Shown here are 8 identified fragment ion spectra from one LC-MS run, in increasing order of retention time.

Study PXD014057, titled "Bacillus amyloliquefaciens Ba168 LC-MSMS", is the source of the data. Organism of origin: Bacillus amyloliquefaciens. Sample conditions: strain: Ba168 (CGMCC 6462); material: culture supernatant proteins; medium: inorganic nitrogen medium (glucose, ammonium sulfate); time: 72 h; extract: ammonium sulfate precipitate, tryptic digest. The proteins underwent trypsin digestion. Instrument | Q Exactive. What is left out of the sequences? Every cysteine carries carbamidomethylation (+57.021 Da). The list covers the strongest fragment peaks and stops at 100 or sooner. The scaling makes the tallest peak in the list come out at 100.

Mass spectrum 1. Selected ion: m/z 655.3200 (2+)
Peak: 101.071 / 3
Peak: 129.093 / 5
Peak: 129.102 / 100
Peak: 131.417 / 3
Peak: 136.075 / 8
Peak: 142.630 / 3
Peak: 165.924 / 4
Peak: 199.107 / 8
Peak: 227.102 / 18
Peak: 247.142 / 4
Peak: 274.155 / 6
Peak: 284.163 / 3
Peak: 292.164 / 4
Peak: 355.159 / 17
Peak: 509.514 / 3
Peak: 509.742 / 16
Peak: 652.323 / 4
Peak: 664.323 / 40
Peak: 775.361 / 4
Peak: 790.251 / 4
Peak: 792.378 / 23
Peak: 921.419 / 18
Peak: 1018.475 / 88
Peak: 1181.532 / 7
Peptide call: KYPEQPFNMR
Assignment confidence: 99%
Also possible: none found
Modifications: none
Monoisotopic mass: 1308.6285 Da
Explained intensity: 66%
What each peak is: 101.071 is imm Q, 136.075 is imm Y, 199.107 is int PE-CO, 227.102 is int PE, 274.155 is b2-H2O, 292.164 is b2, 355.159 is int PEQ, 509.742 is y8²⁺, 664.323 is y5, 775.361 is y6-NH3, 792.378 is y6, 921.419 is y7, 1018.475 is y8, 1181.532 is y9

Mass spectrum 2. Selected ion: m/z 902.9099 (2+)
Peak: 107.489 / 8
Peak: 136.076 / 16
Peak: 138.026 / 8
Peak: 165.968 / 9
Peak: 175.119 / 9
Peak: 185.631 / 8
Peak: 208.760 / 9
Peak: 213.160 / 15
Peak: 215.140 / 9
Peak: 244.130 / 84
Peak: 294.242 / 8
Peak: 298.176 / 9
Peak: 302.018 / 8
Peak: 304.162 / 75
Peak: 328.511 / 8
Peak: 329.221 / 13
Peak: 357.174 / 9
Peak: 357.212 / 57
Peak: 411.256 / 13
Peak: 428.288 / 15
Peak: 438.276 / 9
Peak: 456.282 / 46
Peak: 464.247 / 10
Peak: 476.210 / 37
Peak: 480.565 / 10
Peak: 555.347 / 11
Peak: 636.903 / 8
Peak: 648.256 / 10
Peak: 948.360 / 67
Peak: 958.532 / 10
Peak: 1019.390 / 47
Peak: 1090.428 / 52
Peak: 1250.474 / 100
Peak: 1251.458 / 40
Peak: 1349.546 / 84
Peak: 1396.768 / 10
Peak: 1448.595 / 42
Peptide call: SGVLVVCAAGNEGDGDER
Assignment confidence: 99%
Also possible: none found
Modifications: only the fixed ones
Monoisotopic mass: 1803.8057 Da
Explained intensity: 79%
What each peak is: 175.119 is y1, 213.160 is int VL, 244.130 is b3, 304.162 is y2, 329.221 is a4, 357.212 is b4, 428.288 is a5, 438.276 is b5-H2O, 456.282 is b5, 476.210 is y4, 555.347 is b6, 648.256 is y6, 948.360 is y9, 1019.390 is y10, 1090.428 is y11, 1250.474 is y12, 1349.546 is y13, 1448.595 is y14

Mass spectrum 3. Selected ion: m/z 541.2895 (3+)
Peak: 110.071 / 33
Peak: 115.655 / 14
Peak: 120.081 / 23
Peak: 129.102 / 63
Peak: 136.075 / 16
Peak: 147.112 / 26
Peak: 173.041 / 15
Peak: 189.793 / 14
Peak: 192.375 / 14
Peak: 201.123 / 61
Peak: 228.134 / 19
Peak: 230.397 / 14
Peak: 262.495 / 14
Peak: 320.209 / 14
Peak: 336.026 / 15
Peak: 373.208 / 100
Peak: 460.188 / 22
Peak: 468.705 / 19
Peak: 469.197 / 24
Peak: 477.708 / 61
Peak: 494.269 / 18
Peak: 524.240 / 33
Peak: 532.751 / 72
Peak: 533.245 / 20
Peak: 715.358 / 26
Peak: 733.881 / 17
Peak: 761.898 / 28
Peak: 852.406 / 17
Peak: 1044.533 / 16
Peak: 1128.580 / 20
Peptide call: VGLSHVQSVLNDPEK
Assignment confidence: 90%
Also possible: none found
Modifications: none
Monoisotopic mass: 1620.8471 Da
Explained intensity: 37%
What each peak is: 110.071 is imm H, 129.102 is a2, 147.112 is y1, 373.208 is y3, 494.269 is b5, 715.358 is y6, 761.898 is y14²⁺, 1128.580 is y10

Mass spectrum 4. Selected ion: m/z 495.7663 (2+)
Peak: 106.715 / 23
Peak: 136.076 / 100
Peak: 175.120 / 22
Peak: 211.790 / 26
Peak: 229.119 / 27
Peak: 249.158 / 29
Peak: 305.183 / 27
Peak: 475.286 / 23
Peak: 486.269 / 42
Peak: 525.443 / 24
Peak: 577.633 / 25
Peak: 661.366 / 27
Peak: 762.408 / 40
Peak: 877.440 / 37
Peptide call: IDTWGIGTK
Assignment confidence: 99%
Also possible: none found
Modifications: none
Monoisotopic mass: 989.5182 Da
Explained intensity: 38%
What each peak is: 229.119 is b2, 305.183 is y3, 475.286 is y5, 661.366 is y6, 762.408 is y7, 877.440 is y8

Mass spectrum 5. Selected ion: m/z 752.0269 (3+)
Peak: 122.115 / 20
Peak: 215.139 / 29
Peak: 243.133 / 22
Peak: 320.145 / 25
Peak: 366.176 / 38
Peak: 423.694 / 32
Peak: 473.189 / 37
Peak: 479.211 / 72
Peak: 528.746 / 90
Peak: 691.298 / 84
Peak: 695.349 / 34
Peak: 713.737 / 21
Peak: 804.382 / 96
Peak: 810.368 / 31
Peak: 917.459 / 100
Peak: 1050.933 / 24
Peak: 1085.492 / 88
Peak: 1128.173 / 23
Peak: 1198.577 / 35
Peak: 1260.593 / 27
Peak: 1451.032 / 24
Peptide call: DIHPDNHQVIFQDVNSGYR
Assignment confidence: 90%
Also possible: none found
Modifications: none
Monoisotopic mass: 2253.0563 Da
Explained intensity: 41%
Taxon: Bacillus amyloliquefaciens
What each peak is: 366.176 is b3, 479.211 is b8²⁺, 528.746 is b9²⁺, 695.349 is y6, 810.368 is y7, 1085.492 is y9, 1198.577 is y10

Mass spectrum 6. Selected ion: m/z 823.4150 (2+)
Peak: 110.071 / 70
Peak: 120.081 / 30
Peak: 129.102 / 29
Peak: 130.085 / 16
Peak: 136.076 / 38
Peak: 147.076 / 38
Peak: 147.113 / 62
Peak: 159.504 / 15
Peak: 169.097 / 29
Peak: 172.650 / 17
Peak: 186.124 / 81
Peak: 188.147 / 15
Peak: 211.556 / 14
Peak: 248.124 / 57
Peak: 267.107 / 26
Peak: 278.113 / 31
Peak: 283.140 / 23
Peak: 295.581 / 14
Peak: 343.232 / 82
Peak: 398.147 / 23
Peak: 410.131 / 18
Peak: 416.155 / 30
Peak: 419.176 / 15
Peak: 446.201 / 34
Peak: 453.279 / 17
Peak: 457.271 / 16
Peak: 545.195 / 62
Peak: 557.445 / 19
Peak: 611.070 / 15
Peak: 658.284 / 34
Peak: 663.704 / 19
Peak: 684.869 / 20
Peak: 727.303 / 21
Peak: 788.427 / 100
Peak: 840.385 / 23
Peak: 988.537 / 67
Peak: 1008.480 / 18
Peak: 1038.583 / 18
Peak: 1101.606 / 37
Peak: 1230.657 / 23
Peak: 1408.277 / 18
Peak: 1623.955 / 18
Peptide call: YDHEISLPGYQPVK
Assignment confidence: 90%
Also possible: none found
Modifications: none
Monoisotopic mass: 1644.8148 Da
Explained intensity: 56%
What each peak is: 110.071 is imm H, 129.102 is y1-H2O, 130.085 is y1-NH3, 136.076 is imm Y, 147.113 is y1, 267.107 is int HE, 343.232 is y3, 398.147 is b3-H2O, 416.155 is b3, 446.201 is int PGYQ, 453.279 is y4-H2O, 545.195 is b4, 658.284 is b5, 727.303 is b6-H2O, 788.427 is y7, 840.385 is b7-H2O, 988.537 is y9, 1230.657 is y11

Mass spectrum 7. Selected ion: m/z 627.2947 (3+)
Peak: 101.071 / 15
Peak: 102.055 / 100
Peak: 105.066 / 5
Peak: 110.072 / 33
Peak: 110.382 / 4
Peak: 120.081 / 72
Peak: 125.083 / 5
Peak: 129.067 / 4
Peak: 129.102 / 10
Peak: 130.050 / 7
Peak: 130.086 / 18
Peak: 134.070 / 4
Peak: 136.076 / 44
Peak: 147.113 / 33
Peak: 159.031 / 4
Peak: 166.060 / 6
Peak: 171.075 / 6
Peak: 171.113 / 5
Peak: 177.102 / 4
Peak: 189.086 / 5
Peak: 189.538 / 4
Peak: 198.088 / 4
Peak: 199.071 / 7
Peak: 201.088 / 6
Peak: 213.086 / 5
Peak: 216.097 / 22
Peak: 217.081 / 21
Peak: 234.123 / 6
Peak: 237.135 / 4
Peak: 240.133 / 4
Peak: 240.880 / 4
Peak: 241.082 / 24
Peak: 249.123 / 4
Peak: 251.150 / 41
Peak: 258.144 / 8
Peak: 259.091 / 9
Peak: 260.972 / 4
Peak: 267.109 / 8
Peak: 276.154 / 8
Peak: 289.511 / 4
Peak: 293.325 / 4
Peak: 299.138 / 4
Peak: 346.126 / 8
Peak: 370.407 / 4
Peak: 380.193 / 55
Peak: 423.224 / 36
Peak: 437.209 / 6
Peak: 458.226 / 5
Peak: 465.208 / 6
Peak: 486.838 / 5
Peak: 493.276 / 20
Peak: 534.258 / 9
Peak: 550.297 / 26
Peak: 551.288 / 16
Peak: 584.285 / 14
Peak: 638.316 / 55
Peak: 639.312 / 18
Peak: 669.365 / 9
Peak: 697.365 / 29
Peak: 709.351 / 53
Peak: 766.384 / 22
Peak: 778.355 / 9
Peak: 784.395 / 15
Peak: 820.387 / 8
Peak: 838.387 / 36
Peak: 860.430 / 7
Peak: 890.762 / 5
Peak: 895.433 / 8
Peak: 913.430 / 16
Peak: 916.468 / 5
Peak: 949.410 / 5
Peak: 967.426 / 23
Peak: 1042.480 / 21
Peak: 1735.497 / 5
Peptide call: IHEIGFSEEEASQFEK
Assignment confidence: 99%
Also possible: none found
Modifications: none
Monoisotopic mass: 1878.8636 Da
Explained intensity: 79%
Taxon: Bacillus amyloliquefaciens
What each peak is: 101.071 is imm Q, 102.055 is imm E, 110.072 is imm H, 120.081 is imm F, 129.102 is y1-H2O, 130.086 is y1-NH3, 147.113 is y1, 171.113 is int IG, 189.086 is int SE-CO, 198.088 is int SQ-H2O, 199.071 is int SE-H2O, 201.088 is int EA, 216.097 is int SQ, 217.081 is int SE, 241.082 is int EE-H2O, 251.150 is b2, 258.144 is y2-H2O, 259.091 is int EE, 267.109 is int HE, 276.154 is y2, 346.126 is int SEE, 380.193 is b3, 423.224 is y3, 493.276 is b4, 534.258 is y4-NH3, 550.297 is b5, 551.288 is y4, 638.316 is y5, 697.365 is b6, 709.351 is y6, 766.384 is b7-H2O, 784.395 is b7, 820.387 is y7-H2O, 838.387 is y7, 895.433 is b8-H2O, 913.430 is b8, 967.426 is y8, 1042.480 is b9

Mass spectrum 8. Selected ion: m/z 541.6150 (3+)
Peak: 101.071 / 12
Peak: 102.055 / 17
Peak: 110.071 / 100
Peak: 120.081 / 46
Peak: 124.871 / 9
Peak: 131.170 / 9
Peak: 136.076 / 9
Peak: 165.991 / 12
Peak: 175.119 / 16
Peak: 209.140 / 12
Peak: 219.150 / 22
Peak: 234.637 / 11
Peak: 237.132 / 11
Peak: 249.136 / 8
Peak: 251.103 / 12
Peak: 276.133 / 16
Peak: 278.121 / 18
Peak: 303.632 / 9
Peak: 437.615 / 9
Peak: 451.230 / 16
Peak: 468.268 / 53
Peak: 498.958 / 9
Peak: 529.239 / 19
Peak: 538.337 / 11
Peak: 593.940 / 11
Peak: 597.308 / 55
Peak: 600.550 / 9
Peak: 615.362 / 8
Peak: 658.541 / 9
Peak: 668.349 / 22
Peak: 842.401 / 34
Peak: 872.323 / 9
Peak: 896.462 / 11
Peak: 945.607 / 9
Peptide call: DYIHVVDLAEGHVR
Assignment confidence: 99%
Also possible: none found
Modifications: none
Monoisotopic mass: 1621.8213 Da
Explained intensity: 62%
What each peak is: 102.055 is imm E, 110.071 is imm H, 136.076 is imm Y, 175.119 is y1, 209.140 is int HV-CO, 234.637 is y4²⁺, 237.132 is int HV, 251.103 is a2, 451.230 is int HVVD, 468.268 is y4, 529.239 is b4, 597.308 is y5, 668.349 is y6, 842.401 is b7, 896.462 is y8